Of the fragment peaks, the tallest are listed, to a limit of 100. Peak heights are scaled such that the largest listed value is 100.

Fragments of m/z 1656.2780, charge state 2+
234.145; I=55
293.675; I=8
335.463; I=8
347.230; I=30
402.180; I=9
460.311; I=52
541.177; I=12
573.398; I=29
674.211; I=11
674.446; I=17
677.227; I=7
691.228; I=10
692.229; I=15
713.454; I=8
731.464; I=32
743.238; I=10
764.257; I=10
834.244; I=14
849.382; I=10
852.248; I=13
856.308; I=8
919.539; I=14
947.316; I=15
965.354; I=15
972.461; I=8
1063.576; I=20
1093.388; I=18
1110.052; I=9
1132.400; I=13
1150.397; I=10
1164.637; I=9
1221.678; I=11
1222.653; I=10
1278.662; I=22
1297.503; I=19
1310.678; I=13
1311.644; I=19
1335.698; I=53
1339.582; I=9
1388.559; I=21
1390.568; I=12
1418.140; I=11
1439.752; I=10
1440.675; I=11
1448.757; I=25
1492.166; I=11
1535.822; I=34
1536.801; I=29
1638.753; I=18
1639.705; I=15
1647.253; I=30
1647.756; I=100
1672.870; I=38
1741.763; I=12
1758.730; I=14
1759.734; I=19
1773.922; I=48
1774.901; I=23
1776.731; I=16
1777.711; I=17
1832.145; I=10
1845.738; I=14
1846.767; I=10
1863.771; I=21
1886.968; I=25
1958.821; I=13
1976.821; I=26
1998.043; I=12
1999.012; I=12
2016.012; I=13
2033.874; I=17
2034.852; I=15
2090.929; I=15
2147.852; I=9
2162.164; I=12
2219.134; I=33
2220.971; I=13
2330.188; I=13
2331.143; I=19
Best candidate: EAESC(cam)DC(cam)LQGFQLTHSLGGGTGSGMGTLLISK [likely]; EAESC(cam)DC(cam)LQGFQLTHSLGGGTGSGMGTLLLSK [long shot]
Observed mass: 3310.541 Da
Fragment matches, assuming the first:
y2 234.145
y3 347.230
y4 460.311
y5 573.398
y6 674.446
y7 731.464
y9 919.539
y11 1063.576
y12 1164.637
y14 1278.662
y15 1335.698
y16 1448.757
y17 1535.822
y18 1672.870
y19 1773.922
y20 1886.968
y22 2162.164
y23 2219.134
y26++ 1310.678
b6 692.229
b7 852.248
b9 1093.388
b10 1150.397
b11 1297.503
b14 1639.705
b15 1776.731
b16 1863.771
b17 1976.821
b18 2033.874
b19 2090.929
y7-H2O 713.454
y21-NH3 1998.043
y24-NH3 2330.188
b6-H2O 674.211
b7-H2O 834.244
b8-H2O 947.316
b10-H2O 1132.400
b15-H2O 1758.730
b15-NH3 1759.734
b16-H2O 1845.738
b16-NH3 1846.767
b17-H2O 1958.821
precursor-H2O++ 1647.253
precursor-NH3++ 1647.756
internal C(cam)LQ 402.180

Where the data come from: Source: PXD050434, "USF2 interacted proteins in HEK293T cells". This one is from Homo sapiens. Recorded for this sample: strain: HEK293T; material: cells; genotype: overexpression of GFP-USF2; treatment: GFP-Trap pull-down (bait GFP-USF2); extract: GFP-Trap eluate. enzyme=trypsin. Fragment spectra were generated by HCD and measured on Orbitrap Exploris 240.